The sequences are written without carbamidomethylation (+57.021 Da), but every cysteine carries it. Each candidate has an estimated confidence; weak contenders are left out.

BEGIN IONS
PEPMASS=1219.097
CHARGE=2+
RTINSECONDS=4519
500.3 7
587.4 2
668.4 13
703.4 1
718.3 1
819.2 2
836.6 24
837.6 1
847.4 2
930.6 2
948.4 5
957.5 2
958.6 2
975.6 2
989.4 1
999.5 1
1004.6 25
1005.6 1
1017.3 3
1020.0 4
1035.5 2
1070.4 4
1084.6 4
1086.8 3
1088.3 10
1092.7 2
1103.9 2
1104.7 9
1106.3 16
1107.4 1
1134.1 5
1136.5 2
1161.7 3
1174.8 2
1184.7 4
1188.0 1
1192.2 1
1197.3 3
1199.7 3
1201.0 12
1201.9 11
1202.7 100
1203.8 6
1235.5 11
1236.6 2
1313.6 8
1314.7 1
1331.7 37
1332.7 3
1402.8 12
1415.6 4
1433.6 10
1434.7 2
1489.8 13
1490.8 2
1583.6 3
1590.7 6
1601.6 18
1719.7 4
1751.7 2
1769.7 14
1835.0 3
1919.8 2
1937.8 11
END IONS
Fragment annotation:
500.3  y4
668.4  y6
836.6  y8
1004.6  y10
1202.7  y12
1331.7  y13
1402.8  y14
1489.8  y15
1590.7  y16
1719.7  y17
1835.0  y18
1020.0  y20(2+)
1084.6  y21(2+)
1134.1  y22(2+)
847.4  b8
948.4  b9
1035.5  b10
1106.3  b11
1235.5  b12
1433.6  b14
1601.6  b16
1769.7  b18
1937.8  b20
1184.7  y12-H2O
1313.6  y13-H2O
930.6  b9-H2O
1017.3  b10-H2O
1088.3  b11-H2O
1415.6  b14-H2O
1583.6  b16-H2O
1751.7  b18-H2O
837.6  y8 isotope
1005.6  y10 isotope
1107.4  b11 isotope
1203.8  y12 isotope
1236.6  b12 isotope
1434.7  b14 isotope
1490.8  y15 isotope
Sequences that fit: {"AVVEGFDETSAEPTPAPAPAPVER": "high, 99%"}
Mods: none
Matched intensity: 84%
Bonds covered: 14 of 23
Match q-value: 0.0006
Protein match: ATP-dependent helicase FUN30 (FUN30, P31380)
Position in protein: 442-465
Protein's organism: Saccharomyces cerevisiae
Observed mass: 2436.179 Da
Residues whose order the peaks leave open: A1-V2, G5-F6, P13-T14, P15-A16, P17-A18, P19-A20, P21-R24

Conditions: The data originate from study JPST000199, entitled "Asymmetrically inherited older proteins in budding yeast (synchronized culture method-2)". Sample species: Saccharomyces cerevisiae. Proteolytic enzyme: trypsin. MS/MS acquired on LTQ Orbitrap. Fragment masses are of low resolution, good to about 0.5 m/z.